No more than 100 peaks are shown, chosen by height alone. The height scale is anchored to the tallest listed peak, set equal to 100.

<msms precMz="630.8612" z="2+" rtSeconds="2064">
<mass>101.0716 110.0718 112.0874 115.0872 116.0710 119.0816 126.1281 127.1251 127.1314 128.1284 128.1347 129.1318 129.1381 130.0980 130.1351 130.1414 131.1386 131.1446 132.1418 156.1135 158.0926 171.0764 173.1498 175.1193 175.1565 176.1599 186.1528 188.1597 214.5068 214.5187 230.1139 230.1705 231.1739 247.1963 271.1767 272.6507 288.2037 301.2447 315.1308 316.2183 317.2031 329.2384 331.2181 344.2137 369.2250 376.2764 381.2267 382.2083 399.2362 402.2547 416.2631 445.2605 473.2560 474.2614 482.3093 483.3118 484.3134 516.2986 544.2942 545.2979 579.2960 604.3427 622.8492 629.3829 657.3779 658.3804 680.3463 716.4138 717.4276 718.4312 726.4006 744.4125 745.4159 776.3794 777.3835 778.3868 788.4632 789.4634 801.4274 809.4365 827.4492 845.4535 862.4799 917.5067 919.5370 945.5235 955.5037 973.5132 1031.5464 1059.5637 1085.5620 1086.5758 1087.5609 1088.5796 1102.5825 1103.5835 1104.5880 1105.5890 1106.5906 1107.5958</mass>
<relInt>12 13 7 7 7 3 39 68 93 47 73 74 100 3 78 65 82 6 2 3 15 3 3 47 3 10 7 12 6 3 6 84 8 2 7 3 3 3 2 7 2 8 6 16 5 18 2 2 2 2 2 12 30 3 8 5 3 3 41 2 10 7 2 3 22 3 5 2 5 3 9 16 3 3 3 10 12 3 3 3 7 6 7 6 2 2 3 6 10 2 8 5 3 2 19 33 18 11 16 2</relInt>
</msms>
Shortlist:
  (tmt)-NEALSTQLR, probability 0.99
Monoisotopic mass: 1259.7037 Da
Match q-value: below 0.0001
Protein: Glutamine--tRNA ligase (Qars1, Q8BML9)
Residues: 26-34
Precursor neutral mass: 1259.708 Da
Peak assignments:
101.0716 → Q immonium
112.0874 → R-NH3 immonium
126.1281 → reporter
127.1251 → reporter
127.1314 → reporter
128.1284 → reporter
128.1347 → reporter
129.1318 → reporter
129.1381 → reporter
130.1351 → reporter
130.1414 → reporter
131.1386 → reporter
131.1446 → reporter
132.1418 → reporter M+1
158.0926 → y_1-NH3
175.1193 → y_1
230.1705 → intact tag
231.1739 → intact tag M+1
271.1767 → y_2-NH3
288.2037 → y_2
316.2183 → a_1
344.2137 → b_1
399.2362 → y_3-NH3
416.2631 → y_3
445.2605 → a_2
473.2560 → b_2
474.2614 → b_2 M+1
516.2986 → a_3
544.2942 → b_3
545.2979 → b_3 M+1
604.3427 → y_5
629.3829 → a_4
657.3779 → b_4
658.3804 → b_4 M+1
716.4138 → a_5
717.4276 → y_6
718.4312 → y_6 M+1
726.4006 → b_5-H2O
744.4125 → b_5
745.4159 → b_5 M+1
788.4632 → y_7
789.4634 → y_7 M+1
827.4492 → b_6-H2O
845.4535 → b_6
917.5067 → y_8
945.5235 → a_7
955.5037 → b_7-H2O
973.5132 → b_7

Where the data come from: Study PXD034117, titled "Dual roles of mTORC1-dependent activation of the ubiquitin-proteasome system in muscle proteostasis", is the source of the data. The biological source of the sample is Mus musculus. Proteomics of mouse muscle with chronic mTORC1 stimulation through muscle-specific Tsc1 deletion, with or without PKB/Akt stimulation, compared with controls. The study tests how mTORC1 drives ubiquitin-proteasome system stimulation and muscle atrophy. Recorded for this sample: material: skeletal muscle. Digestion enzyme: trypsin. Spectrometer: Q Exactive HF.